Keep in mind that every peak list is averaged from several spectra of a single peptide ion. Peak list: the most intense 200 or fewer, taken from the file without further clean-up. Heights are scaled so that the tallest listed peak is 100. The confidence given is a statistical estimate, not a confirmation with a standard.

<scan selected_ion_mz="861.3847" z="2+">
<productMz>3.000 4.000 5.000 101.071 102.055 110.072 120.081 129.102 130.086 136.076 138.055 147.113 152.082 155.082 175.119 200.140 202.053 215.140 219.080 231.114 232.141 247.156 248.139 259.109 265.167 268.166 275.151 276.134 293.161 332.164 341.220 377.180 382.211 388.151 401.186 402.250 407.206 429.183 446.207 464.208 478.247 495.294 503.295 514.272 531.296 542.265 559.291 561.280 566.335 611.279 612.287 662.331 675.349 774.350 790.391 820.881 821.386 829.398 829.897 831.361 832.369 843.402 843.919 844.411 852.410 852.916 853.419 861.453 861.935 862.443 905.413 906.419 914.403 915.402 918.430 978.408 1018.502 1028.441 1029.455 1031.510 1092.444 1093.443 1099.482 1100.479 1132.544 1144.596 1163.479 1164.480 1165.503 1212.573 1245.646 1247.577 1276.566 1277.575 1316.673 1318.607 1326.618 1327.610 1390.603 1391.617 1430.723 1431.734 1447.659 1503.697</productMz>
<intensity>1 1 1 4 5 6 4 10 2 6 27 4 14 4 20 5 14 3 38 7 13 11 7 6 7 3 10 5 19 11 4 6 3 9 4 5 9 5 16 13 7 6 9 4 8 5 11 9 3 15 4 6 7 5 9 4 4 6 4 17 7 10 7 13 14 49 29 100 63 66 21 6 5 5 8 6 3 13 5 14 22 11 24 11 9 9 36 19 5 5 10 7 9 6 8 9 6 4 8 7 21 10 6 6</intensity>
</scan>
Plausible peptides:
1) AM(ox)LNIANM(ox)GYFSSDR [99%]
Modified residues: oxidation on M2 and oxidation on M8
Monoisotopic mass: 1720.7549 Da
Species: Escherichia coli
Order not shown by the fragments: A1-M2, S13-D14
Peak labels:
y1: 175.119
y3: 377.180
y4: 464.208
y5: 611.279
y6: 774.350
y7: 831.361
y8: 978.408
y9: 1092.444
y10: 1163.479
y11: 1276.566
y12: 1390.603
y13: 1503.697
b2: 219.080
b3: 332.164
b4: 446.207
b5: 559.291
y8-CH4SO: 914.403
y9-CH4SO: 1028.441
y10-CH4SO: 1099.482
y11-CH4SO: 1212.573
y12-CH4SO: 1326.618
b2-CH4SO: 155.082
b3-CH4SO: 268.166
b4-CH4SO: 382.211
b4-NH3: 429.183
b5-CH4SO: 495.294
b5-NH3: 542.265
b6-CH4SO: 566.335
a5: 531.296
precursor-CH4SO++: 829.398
internal LNI: 341.220
immonium F: 120.081
immonium Y: 136.076
y5 M+1: 612.287
precursor-CH4SO++ M+1: 829.897
y7 M+1: 832.369
y8-CH4SO M+1: 915.402
y9-CH4SO M+1: 1029.455
y9 M+1: 1093.443
y10-CH4SO M+1: 1100.479
y10 M+1: 1164.480
y10 M+2: 1165.503
y11 M+1: 1277.575
y12-CH4SO M+1: 1327.610
y12 M+1: 1391.617

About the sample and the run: Origin (species): Escherichia coli. Fragmentation by HCD.